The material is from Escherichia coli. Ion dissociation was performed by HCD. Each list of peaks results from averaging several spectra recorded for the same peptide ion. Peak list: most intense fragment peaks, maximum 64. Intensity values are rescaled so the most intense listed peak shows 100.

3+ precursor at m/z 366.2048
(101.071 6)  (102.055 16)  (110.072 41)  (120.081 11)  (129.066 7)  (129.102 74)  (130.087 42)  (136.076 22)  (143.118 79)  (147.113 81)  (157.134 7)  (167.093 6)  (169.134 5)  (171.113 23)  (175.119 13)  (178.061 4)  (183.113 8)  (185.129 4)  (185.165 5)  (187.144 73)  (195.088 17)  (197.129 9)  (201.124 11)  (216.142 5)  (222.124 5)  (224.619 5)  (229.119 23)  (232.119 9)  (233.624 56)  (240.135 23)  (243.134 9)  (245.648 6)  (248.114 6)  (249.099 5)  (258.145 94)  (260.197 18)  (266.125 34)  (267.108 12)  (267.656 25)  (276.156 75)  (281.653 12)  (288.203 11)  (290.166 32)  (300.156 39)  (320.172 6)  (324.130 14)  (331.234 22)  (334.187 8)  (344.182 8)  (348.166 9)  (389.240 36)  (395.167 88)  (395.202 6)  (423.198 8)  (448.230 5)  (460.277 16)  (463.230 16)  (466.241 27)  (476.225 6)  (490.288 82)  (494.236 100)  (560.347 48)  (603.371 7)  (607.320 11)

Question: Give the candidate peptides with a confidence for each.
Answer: AGHEVITIEK
Conf.: 99%

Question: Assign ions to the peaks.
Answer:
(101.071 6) [a2]  (102.055 16) [E immonium]  (110.072 41) [H immonium]  (120.081 11) [unassigned]  (129.066 7) [b2]  (129.102 74) [y1-H2O]  (130.087 42) [y1-NH3]  (136.076 22) [unassigned]  (143.118 79) [unassigned]  (147.113 81) [y1]  (157.134 7) [unassigned]  (167.093 6) [internal-GH-CO]  (169.134 5) [unassigned]  (171.113 23) [unassigned]  (175.119 13) [unassigned]  (178.061 4) [unassigned]  (183.113 8) [unassigned]  (185.129 4) [unassigned]  (185.165 5) [unassigned]  (187.144 73) [unassigned]  (195.088 17) [internal-GH]  (197.129 9) [unassigned]  (201.124 11) [internal-EV-CO]  (216.142 5) [unassigned]  (222.124 5) [unassigned]  (224.619 5) [unassigned]  (229.119 23) [internal-EV]  (232.119 9) [unassigned]  (233.624 56) [unassigned]  (240.135 23) [unassigned]  (243.134 9) [internal-IE]  (245.648 6) [y4++]  (248.114 6) [b3-H2O]  (249.099 5) [internal-HE-H2O]  (258.145 94) [y2-H2O]  (260.197 18) [unassigned]  (266.125 34) [b3]  (267.108 12) [internal-HE]  (267.656 25) [unassigned]  (276.156 75) [y2]  (281.653 12) [unassigned]  (288.203 11) [unassigned]  (290.166 32) [unassigned]  (300.156 39) [unassigned]  (320.172 6) [unassigned]  (324.130 14) [internal-GHE]  (331.234 22) [unassigned]  (334.187 8) [unassigned]  (344.182 8) [internal-TIE]  (348.166 9) [unassigned]  (389.240 36) [y3]  (395.167 88) [b4]  (395.202 6) [unassigned]  (423.198 8) [internal-GHEV]  (448.230 5) [unassigned]  (460.277 16) [unassigned]  (463.230 16) [unassigned]  (466.241 27) [a5]  (476.225 6) [b5-H2O]  (490.288 82) [y4]  (494.236 100) [b5]  (560.347 48) [unassigned]  (603.371 7) [y5]  (607.320 11) [b6]